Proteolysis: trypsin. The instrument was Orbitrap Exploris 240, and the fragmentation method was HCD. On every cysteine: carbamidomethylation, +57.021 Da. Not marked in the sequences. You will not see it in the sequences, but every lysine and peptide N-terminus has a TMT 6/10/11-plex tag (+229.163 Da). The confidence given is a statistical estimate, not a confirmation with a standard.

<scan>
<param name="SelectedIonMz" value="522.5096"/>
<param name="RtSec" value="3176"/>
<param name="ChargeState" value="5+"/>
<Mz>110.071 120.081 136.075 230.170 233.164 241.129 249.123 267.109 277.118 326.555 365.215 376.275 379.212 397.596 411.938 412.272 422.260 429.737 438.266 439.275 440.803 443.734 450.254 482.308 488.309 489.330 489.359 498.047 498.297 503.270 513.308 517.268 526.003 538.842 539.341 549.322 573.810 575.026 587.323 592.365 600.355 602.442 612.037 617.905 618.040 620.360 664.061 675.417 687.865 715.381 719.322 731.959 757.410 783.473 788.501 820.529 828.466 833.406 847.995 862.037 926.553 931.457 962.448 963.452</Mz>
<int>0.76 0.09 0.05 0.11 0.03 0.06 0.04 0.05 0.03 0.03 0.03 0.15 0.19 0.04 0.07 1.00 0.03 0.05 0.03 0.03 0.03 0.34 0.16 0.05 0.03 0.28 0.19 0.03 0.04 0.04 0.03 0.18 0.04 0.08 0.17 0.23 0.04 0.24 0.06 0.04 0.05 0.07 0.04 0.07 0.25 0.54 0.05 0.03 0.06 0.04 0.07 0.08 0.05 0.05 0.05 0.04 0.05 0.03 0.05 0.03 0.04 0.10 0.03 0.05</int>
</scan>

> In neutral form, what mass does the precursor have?
The expression (m/z − 1.00728) × 5 evaluates to 2607.512 Da.

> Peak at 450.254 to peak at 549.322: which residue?
gap=99.068; residue=valine (V); residue mass=99.068

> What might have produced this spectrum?
GYVAHEFILDTRPFKK
Assignment confidence: almost certain, 99%

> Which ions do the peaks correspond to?
y6+++ (412.272); Imm-H (110.071); b4 (620.360); b6++ (443.734); y4++ (489.330); y11+++ (618.040); y10+++ (575.026); b3 (549.322); b5++ (379.212); b7++ (517.268); b2 (450.254); y1 (376.275); intact tag (230.170); Imm-F (120.081); y8++ (731.959); y6++ (617.905); b10++ (687.865); int(HE) (267.109); Imm-Y (136.075); y9++ (788.501); y9+++ (526.003); a4 (592.365); b8++ (573.810); y11++ (926.553); int(EF-CO) (249.123); y10++ (862.037); int(EF) (277.118); y3++ (440.803); y8+++ (488.309); a2 (422.260); y7++ (675.417); y4+++ (326.555)

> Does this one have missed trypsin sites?
1 missed, following K15.